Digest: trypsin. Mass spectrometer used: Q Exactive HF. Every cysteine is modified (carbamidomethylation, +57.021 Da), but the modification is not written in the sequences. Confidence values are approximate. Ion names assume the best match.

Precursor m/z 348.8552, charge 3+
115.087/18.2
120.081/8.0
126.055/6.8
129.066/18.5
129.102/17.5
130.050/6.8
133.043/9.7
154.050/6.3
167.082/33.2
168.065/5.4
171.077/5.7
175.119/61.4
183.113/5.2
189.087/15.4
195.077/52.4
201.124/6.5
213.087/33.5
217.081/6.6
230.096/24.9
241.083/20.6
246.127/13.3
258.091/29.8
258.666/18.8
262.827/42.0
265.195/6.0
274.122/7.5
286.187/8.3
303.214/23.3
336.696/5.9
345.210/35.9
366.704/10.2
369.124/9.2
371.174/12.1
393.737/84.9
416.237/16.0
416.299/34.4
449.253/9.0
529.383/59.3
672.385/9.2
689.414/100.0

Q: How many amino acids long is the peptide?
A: 8 residues long.

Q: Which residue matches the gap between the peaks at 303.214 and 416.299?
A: Gap of 113.085 observed, consistent with residue mass 113.084 for leucine or isoleucine (L/I).

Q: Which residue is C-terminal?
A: Residue: arginine (R).

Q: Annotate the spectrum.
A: 175.119 = y1 +R, 303.214 = y2 +K, 416.299 = y3 +L, 529.383 = y4 +L, 265.195 = y4^2, 689.414 = y5 +C, 345.210 = y5^2, 393.737 = y6^2 +P, 262.827 = y6^3, 286.187 = y2-NH3, 672.385 = y5-NH3, 336.696 = y5-NH3^2, 449.253 = y7-H2O^2, 241.083 = b2-H2O, 230.096 = int(PC-CO), 246.127 = int(CL-CO), 258.091 = int(PC), 274.122 = int(CL), 371.174 = int(PCL), 133.043 = immonium C(cam)

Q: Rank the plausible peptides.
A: EEPCLLKR (prob. 99%)